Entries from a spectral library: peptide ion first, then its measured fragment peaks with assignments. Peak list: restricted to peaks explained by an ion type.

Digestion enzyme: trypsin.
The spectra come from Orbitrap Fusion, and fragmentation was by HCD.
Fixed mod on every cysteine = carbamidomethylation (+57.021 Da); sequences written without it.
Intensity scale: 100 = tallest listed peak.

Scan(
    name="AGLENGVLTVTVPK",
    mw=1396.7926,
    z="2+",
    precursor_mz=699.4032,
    peak_list={129.1023: (37, "y1-H2O"), 130.0863: (14, "y1-NH3"), 147.1127: (34, "y1"), 242.1497: (35, "b3"), 244.1655: (100, "y2"), 271.1389: (11, "int NGV"), 357.1757: (11, "int LEN"), 371.1939: (13, "b4"), 525.2317: (16, "b6-NH3"), 624.2970: (11, "b7-NH3"), 644.3983: (24, "y6"), 757.4799: (45, "y7"), 856.5488: (11, "y8"), 1027.6135: (34, "y10"), 1156.6544: (18, "y11")}
)
Chance of being right: 99%

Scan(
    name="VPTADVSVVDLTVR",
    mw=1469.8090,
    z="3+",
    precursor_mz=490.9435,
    peak_list={169.1332: (7, "a2"), 173.1284: (11, "int TV-CO"), 175.1190: (34, "y1"), 187.1075: (10, "int VS"), 187.1444: (7, "int LT-CO"), 197.1282: (12, "b2"), 201.1232: (16, "int TV"), 215.1023: (8, "int DV"), 215.1389: (8, "int LT"), 229.1181: (6, "int DL"), 257.1602: (6, "y2-NH3"), 274.1878: (9, "y2"), 375.2344: (36, "y3"), 385.1717: (33, "int PTAD"), 456.2450: (8, "a5"), 466.2290: (12, "b5-H2O"), 470.3064: (7, "y4-H2O"), 484.2400: (28, "b5"), 488.3192: (51, "y4"), 583.3071: (10, "b6"), 603.3470: (100, "y5"), 652.3282: (47, "b7-H2O"), 670.3401: (24, "b7"), 702.4134: (44, "y6"), 751.3963: (12, "b8-H2O"), 769.4079: (8, "b8"), 983.5032: (6, "b10")}
)
Chance of being right: 98%